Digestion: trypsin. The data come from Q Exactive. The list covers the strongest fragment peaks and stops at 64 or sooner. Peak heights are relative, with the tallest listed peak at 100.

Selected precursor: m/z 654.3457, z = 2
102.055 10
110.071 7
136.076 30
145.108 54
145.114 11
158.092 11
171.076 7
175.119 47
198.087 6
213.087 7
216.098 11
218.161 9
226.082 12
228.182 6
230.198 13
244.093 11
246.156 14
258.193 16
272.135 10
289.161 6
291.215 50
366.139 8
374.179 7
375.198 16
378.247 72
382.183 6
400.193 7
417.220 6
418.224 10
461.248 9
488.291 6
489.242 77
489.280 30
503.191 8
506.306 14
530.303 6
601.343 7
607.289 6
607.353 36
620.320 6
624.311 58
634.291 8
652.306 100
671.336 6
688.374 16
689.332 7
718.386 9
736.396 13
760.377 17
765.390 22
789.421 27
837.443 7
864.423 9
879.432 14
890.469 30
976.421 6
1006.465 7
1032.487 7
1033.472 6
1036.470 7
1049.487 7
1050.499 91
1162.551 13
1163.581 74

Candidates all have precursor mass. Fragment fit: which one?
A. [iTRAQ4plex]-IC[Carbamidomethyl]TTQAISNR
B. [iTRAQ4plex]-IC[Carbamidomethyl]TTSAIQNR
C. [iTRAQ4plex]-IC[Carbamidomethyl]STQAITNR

B = [iTRAQ4plex]-IC[Carbamidomethyl]TTSAIQNR. Matched b and y ions: 10 for A, 12 for B and 6 for C.

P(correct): 99%
Fragment assignments: 175.119 is y1, 289.161 is y2, 417.220 is y3, 530.303 is y4, 601.343 is y5, 688.374 is y6, 789.421 is y7, 890.469 is y8, 1050.499 is y9, 258.193 is b1, 418.224 is b2, 620.320 is b4, 158.092 is y1-NH3, 272.135 is y2-NH3, 400.193 is y3-NH3, 1032.487 is y9-H2O, 1033.472 is y9-NH3, 760.377 is b6-H2O, 230.198 is a1, 145.108 is whole tag